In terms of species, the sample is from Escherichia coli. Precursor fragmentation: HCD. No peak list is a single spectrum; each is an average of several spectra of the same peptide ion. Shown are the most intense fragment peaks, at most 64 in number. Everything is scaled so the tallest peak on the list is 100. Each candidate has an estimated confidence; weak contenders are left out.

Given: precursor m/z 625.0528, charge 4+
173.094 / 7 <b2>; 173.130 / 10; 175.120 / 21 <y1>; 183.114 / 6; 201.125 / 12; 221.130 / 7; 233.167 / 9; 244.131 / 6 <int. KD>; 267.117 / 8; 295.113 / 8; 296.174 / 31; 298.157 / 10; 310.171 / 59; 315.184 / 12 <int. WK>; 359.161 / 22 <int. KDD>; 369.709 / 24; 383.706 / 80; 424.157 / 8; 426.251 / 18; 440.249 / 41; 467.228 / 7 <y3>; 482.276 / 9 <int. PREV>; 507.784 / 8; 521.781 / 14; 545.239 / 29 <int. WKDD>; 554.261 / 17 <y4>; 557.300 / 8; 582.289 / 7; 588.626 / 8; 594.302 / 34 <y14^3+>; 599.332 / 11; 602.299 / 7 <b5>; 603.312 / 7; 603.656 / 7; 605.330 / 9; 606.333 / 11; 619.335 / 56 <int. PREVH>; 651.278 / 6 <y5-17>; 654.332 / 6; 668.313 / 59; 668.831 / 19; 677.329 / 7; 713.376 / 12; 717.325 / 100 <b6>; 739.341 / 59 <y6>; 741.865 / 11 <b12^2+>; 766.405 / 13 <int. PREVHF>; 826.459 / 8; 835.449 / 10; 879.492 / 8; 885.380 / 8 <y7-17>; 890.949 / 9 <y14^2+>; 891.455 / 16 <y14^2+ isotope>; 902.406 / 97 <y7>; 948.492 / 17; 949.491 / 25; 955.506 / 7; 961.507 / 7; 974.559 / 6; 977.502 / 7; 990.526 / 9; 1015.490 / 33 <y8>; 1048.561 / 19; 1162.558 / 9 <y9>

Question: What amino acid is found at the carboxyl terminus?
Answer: Arginine, symbol R.

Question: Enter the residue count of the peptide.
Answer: Peptide length = 20 residues.

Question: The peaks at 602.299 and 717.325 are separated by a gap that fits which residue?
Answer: Measured gap 115.026 versus residue mass 115.027: a match to aspartate (D).

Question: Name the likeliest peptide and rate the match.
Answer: TAWKDDPREVHFLYANSYER - near certain, 99%